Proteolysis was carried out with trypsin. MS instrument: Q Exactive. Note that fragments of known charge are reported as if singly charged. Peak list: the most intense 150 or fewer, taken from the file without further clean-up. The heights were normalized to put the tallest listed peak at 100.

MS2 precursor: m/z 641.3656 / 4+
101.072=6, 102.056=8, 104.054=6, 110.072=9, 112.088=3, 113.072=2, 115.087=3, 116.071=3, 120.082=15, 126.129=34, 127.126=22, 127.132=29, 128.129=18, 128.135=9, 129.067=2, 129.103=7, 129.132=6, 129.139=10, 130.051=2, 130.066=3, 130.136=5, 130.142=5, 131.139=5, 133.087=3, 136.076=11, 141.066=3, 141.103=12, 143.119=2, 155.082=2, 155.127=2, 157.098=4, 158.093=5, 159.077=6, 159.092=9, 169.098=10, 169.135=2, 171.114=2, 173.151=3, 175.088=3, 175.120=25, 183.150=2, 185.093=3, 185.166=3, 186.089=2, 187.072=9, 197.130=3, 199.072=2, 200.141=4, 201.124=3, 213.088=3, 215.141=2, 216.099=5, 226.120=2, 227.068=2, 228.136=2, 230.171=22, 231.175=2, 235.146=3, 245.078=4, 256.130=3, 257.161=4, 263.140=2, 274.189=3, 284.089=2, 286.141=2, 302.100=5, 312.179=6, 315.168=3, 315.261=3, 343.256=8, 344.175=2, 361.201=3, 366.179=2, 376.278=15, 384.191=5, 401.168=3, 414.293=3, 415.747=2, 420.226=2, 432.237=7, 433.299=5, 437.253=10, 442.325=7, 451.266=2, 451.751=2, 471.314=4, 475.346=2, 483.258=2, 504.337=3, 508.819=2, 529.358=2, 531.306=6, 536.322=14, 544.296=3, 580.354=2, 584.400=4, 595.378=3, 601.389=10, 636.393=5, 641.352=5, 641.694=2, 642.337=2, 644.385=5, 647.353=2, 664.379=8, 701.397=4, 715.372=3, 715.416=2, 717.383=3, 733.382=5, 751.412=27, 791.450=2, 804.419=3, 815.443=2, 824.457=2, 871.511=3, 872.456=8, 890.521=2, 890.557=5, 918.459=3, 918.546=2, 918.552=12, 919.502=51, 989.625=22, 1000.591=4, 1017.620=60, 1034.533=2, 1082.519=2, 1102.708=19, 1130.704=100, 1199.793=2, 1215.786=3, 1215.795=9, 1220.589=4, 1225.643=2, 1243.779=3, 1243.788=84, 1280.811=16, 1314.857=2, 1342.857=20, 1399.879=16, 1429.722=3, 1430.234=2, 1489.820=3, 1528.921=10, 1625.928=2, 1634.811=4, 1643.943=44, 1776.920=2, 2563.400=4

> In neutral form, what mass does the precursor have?
2561.433 Da, found by subtracting 1.00728 from the m/z and multiplying the difference by 4.

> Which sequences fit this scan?
- [+229.1629]-GHRPGLAVILVGEDPASQVYVR (confidence 0.99)

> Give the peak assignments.
imm. Q (101.07), imm. E (102.06), imm. H (110.07), imm. R-NH3 (112.09), reporter (126.13), reporter (127.13), reporter (127.13), reporter (128.13), reporter (128.14), internal-VG-CO (129.10), reporter (129.13), reporter (129.14), reporter (130.14), reporter (130.14), reporter (131.14), imm. Y (136.08), internal-AS-H2O (141.07), internal-PA-CO (141.10), internal-GL-CO (143.12), internal-PG (155.08), internal-VG (157.10), y1-NH3 (158.09), internal-AS (159.08), internal-PA (169.10), internal-GL (171.11), y1 (175.12), internal-DP-CO (185.09), internal-GE (187.07), internal-QV-CO (200.14), internal-DP (213.09), internal-SQ (216.10), internal-ED-H2O (227.07), internal-QV (228.14), whole tag (230.17), whole tag M+1 (231.18), internal-VY-CO (235.15), internal-ED (245.08), internal-PAS (256.13), y2-NH3 (257.16), internal-VY (263.14), y2 (274.19), internal-GED-H2O (284.09), internal-VGE (286.14), internal-GED (302.10), internal-SQV (315.17), internal-PASQ (384.19), internal-VGED (401.17), b6-NH3^2 (415.75), y3-NH3 (420.23), y3 (437.25), b7-NH3^2 (451.27), internal-PASQV (483.26), y4 (536.32), b3 (580.35), y5-NH3 (647.35), y5 (664.38), y6 (751.41), a7 (890.56), b7 (918.55), y8 (919.50), a8 (989.63), b8-NH3 (1000.59), b8 (1017.62), y9 (1034.53), a9 (1102.71), b9 (1130.70), a10 (1215.80), y11 (1220.59), b10 (1243.79), a11 (1314.86), b11 (1342.86), b12 (1399.88), b13 (1528.92), b14-H2O (1625.93), b14 (1643.94)

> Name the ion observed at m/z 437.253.
Identity of m/z 437.253: y3 - the last 3 residues (YVR), charge 1+.

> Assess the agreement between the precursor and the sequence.
Theoretical m/z 641.3643; mass error +2.0 ppm.

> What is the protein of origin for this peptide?
Bifunctional protein FolD (folD, Q0KBW5), residues 30 to 51.